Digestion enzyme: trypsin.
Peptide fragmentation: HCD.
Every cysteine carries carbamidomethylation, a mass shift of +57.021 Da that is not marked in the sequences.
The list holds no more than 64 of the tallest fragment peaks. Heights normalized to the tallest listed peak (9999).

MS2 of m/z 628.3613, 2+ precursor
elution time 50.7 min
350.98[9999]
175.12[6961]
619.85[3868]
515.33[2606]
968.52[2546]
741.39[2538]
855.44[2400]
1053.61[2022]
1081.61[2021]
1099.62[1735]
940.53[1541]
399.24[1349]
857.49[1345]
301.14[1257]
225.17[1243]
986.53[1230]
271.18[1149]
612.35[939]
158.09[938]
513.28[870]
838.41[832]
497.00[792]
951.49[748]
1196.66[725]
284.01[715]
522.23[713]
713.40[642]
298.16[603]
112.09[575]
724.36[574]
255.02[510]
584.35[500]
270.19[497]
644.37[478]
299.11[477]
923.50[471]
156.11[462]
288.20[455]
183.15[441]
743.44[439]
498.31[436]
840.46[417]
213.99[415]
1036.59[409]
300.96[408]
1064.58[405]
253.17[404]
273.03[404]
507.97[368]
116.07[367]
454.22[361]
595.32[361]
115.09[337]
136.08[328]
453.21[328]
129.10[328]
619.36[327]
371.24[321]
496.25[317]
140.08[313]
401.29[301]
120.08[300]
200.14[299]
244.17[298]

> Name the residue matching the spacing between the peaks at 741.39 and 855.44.
A residue mass of 114.04, that of asparagine (N), matches the observed gap of 114.05.

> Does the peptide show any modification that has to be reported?
Nope.

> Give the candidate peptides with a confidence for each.
RLENVENLLR (99%)

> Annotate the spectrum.
112.09 (imm R-NH3), 158.09 (y1-NH3), 175.12 (y1), 253.17 (b2-NH3), 270.19 (b2), 271.18 (y2-NH3), 288.20 (y2), 298.16 (b5-NH3++), 371.24 (a3), 399.24 (b3), 401.29 (y3), 496.25 (b4-NH3), 498.31 (y4-NH3), 513.28 (b4), 515.33 (y4), 584.35 (a5), 595.32 (b5-NH3), 612.35 (b5), 619.36 (precursor-H2O++), 619.85 (precursor-NH3++), 644.37 (y5), 713.40 (a6), 724.36 (b6-NH3), 741.39 (b6), 743.44 (y6), 838.41 (b7-NH3), 840.46 (y7-NH3), 855.44 (b7), 857.49 (y7), 940.53 (a8), 951.49 (b8-NH3), 968.52 (b8), 986.53 (y8), 1053.61 (a9), 1064.58 (b9-NH3), 1081.61 (b9), 1099.62 (y9)

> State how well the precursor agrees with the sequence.
The theoretical value, m/z 628.3595, yields a relative error of +2.9 ppm.

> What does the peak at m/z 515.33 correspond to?
Ion y4 is the peak at m/z 515.33: the last 4 residues (NLLR), charge 1+.

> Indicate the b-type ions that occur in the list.
b2, b3, b4, b5, b6, b7, b8 and b9.

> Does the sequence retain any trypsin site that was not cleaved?
The enzyme failed to cut after R1, giving a count of 1.